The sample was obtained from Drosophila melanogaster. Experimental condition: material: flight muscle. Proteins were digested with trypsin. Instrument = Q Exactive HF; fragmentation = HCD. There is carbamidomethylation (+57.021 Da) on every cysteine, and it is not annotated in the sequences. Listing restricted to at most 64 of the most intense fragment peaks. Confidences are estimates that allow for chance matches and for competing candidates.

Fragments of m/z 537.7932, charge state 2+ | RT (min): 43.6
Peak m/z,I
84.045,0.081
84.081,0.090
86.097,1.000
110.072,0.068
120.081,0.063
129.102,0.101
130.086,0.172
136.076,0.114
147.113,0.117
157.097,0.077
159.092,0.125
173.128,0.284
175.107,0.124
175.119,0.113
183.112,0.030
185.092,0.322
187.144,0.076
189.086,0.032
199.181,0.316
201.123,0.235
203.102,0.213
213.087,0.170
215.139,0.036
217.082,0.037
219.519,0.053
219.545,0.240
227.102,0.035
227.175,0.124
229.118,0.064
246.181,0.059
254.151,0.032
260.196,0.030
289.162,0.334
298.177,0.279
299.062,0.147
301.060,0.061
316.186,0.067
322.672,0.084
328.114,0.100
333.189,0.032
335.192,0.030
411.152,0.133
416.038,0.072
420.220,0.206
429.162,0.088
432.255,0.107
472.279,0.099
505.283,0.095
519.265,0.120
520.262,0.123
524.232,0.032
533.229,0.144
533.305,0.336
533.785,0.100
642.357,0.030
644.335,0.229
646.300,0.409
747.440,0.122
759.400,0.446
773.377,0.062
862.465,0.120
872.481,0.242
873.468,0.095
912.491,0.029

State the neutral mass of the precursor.
Subtract 1.00728 from the m/z and multiply the result by 2: 1073.572 Da.

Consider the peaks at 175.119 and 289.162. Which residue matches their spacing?
The gap equals 114.043 and corresponds to asparagine (N), which has a residue mass of 114.043.

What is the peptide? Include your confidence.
{"TTIILEDNR": 0.99}

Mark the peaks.
immonium L/I = 86.097, y6 = 759.400, y2 = 289.162, b2-H2O = 185.092, b3-H2O = 298.177, y7 = 872.481, b2 = 203.102, y4 = 533.229, a2 = 175.107, y1 = 175.119, immonium E-H2O = 84.045, b3 = 316.186
Probably mixed in: DPDTIISASR [z=2] - b2 = 213.087, b3 = 328.114, y3 = 333.189, y4 = 420.220, b4 = 429.162, y5 = 533.305, y7 = 747.440, y8 = 862.465